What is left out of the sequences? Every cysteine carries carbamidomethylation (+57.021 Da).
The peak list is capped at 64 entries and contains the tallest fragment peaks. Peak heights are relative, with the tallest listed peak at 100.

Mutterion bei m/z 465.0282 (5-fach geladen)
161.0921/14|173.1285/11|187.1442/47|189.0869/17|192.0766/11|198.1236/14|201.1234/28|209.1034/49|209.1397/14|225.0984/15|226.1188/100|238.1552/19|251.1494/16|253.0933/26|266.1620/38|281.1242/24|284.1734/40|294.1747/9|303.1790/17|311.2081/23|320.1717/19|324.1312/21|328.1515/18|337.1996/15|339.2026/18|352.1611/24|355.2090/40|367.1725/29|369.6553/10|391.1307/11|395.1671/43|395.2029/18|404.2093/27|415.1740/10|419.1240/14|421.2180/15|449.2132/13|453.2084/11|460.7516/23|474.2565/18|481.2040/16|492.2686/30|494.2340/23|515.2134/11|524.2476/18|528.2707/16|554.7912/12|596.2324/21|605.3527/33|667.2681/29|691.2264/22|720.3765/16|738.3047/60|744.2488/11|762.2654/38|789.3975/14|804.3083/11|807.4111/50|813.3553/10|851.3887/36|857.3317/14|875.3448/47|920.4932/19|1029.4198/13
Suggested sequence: AADHVEDLPGALSTLSDLHAHK, carrying an aluminium ion in place of three protons (+23.958 Da) at an undetermined site (90%)
Observed mass: 2320.105 Da
Assignments:
226.1188 → int(PGA)
266.1620 → y2-H2O
284.1734 → y2
303.1790 → y5^2
324.1312 → int(ADH)
337.1996 → y3-H2O
339.2026 → int(LPGA)
352.1611 → int(DHV)
355.2090 → y3
367.1725 → a4
395.1671 → b4
395.2029 → y7-H2O^2
404.2093 → y7^2
453.2084 → int(SDLH)
460.7516 → y8^2
474.2565 → y4-H2O
492.2686 → y4
494.2340 → b5
515.2134 → b10^2
554.7912 → y10^2
605.3527 → y5
720.3765 → y6
744.2488 → b7-H2O
762.2654 → b7
789.3975 → y7-H2O
807.4111 → y7
857.3317 → b8-H2O
875.3448 → b8
920.4932 → y8
1029.4198 → b10

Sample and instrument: The sample was obtained from Rattus norvegicus. Recorded for this sample: strain: Wistar; material: cerebrospinal fluid extracellular vesicles; extract: size-exclusion EV isolation, RIPA lysis, tryptic digest. Enzyme used for proteolysis: trypsin. Note that the instrument was Q Exactive HF-X.